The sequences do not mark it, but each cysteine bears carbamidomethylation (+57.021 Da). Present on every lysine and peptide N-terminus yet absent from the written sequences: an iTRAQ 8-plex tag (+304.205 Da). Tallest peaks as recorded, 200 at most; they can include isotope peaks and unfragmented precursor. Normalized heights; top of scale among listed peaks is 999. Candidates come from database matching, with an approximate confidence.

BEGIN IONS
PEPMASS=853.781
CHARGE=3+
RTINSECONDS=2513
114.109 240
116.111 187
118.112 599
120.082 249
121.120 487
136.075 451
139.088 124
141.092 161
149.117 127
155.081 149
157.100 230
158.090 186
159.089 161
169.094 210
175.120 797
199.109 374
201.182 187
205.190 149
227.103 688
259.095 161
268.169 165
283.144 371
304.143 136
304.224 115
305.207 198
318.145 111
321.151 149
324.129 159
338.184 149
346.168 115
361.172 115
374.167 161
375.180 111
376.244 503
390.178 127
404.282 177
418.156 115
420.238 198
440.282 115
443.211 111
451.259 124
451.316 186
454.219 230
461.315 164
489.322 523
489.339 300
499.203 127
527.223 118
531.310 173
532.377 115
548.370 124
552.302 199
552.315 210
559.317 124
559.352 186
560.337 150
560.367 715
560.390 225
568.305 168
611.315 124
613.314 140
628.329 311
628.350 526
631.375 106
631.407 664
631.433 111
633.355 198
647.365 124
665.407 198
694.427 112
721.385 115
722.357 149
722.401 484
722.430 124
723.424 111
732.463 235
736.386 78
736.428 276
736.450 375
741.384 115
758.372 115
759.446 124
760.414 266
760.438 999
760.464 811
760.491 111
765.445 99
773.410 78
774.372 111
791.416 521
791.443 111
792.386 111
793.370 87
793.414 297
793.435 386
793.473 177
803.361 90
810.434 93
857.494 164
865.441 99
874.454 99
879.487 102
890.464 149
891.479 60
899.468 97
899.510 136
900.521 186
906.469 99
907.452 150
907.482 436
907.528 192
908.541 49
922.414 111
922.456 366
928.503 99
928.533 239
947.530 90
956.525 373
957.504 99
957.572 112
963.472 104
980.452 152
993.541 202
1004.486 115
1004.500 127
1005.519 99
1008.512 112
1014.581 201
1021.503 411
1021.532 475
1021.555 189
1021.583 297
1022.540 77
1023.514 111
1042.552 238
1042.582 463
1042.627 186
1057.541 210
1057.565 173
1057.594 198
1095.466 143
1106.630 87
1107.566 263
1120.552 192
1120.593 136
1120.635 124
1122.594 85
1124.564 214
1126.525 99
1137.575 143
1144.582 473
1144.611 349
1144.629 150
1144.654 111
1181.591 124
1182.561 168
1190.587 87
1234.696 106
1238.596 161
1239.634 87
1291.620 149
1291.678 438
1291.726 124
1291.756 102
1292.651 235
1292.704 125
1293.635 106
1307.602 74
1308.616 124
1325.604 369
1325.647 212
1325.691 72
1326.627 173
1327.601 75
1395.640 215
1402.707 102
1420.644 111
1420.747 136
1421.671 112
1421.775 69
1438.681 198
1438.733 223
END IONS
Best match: ALAAEPANPEFSTGYAITIYR [99%]
PTMs: only the fixed ones | Chemical formula: C110[13C]7H179N28[15N]O35 | Theoretical neutral mass: 2558.3324 Da | Backbone bonds with an ion: 19 of 20 | Order taken from the database: P9-E10
Peak annotations: 760.438 (b5); 175.120 (y1); 560.367 (b3); 631.407 (b4); 118.112 (reporter ion); 376.244 (b1); 121.120 (reporter ion); 1042.582 (b8); 136.075 (imm. Y); 1291.678 (y11); 956.525 (y8); 1144.611 (y10); 489.339 (b2); 736.428 (y6); 114.109 (reporter ion); 928.533 (b7); 552.315 (y4); 665.407 (y5); 116.111 (reporter ion); 158.090 (y1-NH3); 1057.565 (y9); 857.494 (b6); 321.151 (y2-NH3); 338.184 (y2); 899.510 (y7); 451.259 (y3); 532.377 (a3); 1402.707 (y12-H2O); 1122.594 (b9-NH3)

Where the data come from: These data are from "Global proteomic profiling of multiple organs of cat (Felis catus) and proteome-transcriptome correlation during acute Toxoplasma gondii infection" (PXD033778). The sample analysed here came from Felis catus. Sample conditions: time: 7 days post-infection. Peptides were generated by digestion with trypsin. The measurements were made on TripleTOF 5600.